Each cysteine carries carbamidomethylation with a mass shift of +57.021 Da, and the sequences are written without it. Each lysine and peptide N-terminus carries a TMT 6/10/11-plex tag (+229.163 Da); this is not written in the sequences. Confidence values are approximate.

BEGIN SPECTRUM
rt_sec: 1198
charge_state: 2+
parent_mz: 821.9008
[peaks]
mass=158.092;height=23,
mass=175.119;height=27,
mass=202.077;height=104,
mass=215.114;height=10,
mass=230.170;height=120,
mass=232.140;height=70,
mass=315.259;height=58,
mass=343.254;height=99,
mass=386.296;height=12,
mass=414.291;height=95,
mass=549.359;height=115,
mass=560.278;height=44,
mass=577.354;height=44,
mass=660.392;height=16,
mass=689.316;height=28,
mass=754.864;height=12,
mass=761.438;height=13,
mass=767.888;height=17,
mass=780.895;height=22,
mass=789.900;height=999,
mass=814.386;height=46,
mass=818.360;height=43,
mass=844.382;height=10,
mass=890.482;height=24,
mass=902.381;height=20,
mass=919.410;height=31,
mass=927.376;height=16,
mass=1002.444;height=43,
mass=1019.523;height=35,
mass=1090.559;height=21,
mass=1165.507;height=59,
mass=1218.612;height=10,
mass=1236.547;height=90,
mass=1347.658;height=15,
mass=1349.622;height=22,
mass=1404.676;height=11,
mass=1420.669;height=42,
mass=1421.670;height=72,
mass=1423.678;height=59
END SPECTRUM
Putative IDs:
* LAYM(+15.99)TEEAQEGR: secure
Precursor mass error: -0.0 ppm | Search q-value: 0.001 | Measured neutral mass: 1641.787 Da | Stretches of unproven order: A8-E10
Interpreted peaks: 789.900 (precursor-CH4SO++), 230.170 (tag ion), 549.359 (a3), 343.254 (b1), 414.291 (b2), 1236.547 (y11-CH4SO), 232.140 (y2), 1165.507 (y10-CH4SO), 315.259 (a1), 577.354 (b3), 560.278 (y5), 1002.444 (y9-CH4SO), 818.360 (y7), 1019.523 (b7-CH4SO), 919.410 (y8), 689.316 (y6), 175.119 (y1), 890.482 (b6-CH4SO), 158.092 (y1-NH3), 1090.559 (b8-CH4SO), 902.381 (y8-NH3), 660.392 (b4-CH4SO), 1347.658 (b10-CH4SO), 761.438 (b5-CH4SO), 386.296 (a2), 1404.676 (b11-CH4SO), 215.114 (y2-NH3), 1218.612 (b9-CH4SO)

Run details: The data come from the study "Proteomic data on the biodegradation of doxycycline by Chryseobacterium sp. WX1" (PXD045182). The sample is from Chryseobacterium sp. P567. Recorded for this sample: strain: WX1; material: cells; time: 24 h; medium: doxycycline degradation medium. The protein sample was treated with trypsin for digestion. Spectra from Orbitrap Exploris 480, fragmentation method HCD.